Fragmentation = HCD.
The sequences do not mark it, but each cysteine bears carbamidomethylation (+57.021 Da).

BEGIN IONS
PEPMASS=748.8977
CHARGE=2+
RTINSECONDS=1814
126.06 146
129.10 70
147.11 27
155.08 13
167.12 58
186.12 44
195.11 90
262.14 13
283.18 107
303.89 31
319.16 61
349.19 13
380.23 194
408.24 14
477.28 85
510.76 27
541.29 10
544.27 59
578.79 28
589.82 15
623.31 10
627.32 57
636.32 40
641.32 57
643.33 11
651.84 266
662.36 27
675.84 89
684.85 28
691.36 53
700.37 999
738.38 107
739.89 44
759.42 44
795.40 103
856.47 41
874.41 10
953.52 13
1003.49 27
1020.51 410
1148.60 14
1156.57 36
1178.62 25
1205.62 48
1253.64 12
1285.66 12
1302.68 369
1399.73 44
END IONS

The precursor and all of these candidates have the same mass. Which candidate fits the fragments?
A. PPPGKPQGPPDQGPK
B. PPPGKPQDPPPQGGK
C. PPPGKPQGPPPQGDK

PPPGKPQGPPPQGDK, candidate C.

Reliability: almost certain, 99%
Annotated peaks: 147.11 = y1, 262.14 = y2, 319.16 = y3, 544.27 = y5, 641.32 = y6, 738.38 = y7, 795.40 = y8, 1020.51 = y10, 510.76 = y10++, 1148.60 = y11, 1205.62 = y12, 1302.68 = y13, 651.84 = y13++, 1399.73 = y14, 700.37 = y14++, 195.11 = b2, 349.19 = b4, 477.28 = b5, 759.42 = b8, 856.47 = b9, 953.52 = b10, 1178.62 = b12, 589.82 = b12++, 675.84 = b14++, 129.10 = y1-H2O, 623.31 = y6-H2O, 1003.49 = y10-NH3, 1285.66 = y13-NH3, 643.33 = y13-NH3++, 691.36 = y14-H2O++, 167.12 = a2, 739.89 = precursor-H2O++, 155.08 = PG internal, 186.12 = GK internal, 283.18 = PGK internal, 380.23 = PPGK internal